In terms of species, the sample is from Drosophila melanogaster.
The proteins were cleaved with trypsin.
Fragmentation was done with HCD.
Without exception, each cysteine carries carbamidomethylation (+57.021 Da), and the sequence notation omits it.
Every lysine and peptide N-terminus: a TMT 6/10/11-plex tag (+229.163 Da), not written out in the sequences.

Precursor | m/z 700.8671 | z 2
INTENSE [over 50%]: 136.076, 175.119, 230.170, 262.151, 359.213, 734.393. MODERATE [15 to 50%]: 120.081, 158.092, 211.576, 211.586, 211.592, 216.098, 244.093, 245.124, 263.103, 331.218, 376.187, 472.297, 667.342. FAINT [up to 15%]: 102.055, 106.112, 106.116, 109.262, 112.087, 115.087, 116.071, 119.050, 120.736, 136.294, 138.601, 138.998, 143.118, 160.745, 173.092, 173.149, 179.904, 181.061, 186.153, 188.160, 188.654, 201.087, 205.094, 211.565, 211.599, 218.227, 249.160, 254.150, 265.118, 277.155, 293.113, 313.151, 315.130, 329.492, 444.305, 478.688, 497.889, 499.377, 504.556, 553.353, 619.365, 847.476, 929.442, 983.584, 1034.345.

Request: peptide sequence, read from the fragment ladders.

Charge 2+ and m/z 700.8671 put the neutral mass of the precursor at 1399.720 Da.

Series: y; read from: C-terminus; start: water plus a proton (19.018):
y1 175.119: +156.101 = R
y2 262.151: +87.032 = S
y? 667.342: +405.191 = a gap, not read here
y? 929.442: +262.100 = possibly D + F, or M + M
How far from the last y ion to MH+? 471.28 = possibly E + L/I, after taking off the terminal +229.16

b ladder, starting at 1.007 for a proton, read from the N-terminus:
b1 359.213: +358.206 = E with the terminal +229.16
b2 472.297: +113.084 = L/I
b3 619.365: +147.068 = F
b4 734.393: +115.028 = D
b5 847.476: +113.083 = L/I

Joining the ladders at b 847.476 and y 262.151: 292.11 = possibly E + Y

From these steps alone: ELFDL[292.11 Da]SR. Each L may be isoleucine.

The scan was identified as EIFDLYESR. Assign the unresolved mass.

- YE: calculated 292.106, observed 292.11
Calculated mass 1399.719 Da; observed 1399.720 Da.

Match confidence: 99%
Fragment annotation: 175.12 -> y1, 262.15 -> y2, 667.34 -> y5, 929.44 -> y7, 359.21 -> b1, 472.30 -> b2, 619.37 -> b3, 734.39 -> b4, 847.48 -> b5, 158.09 -> y1-NH3, 245.12 -> y2-NH3, 331.22 -> a1, 444.31 -> a2, 249.16 -> internal LY-CO, 263.10 -> internal FD, 265.12 -> internal YE-CO, 277.16 -> internal LY, 293.11 -> internal YE, 376.19 -> internal IFD, 102.06 -> immonium E, 112.09 -> immonium R-NH3, 120.08 -> immonium F, 136.08 -> immonium Y, 230.17 -> whole tag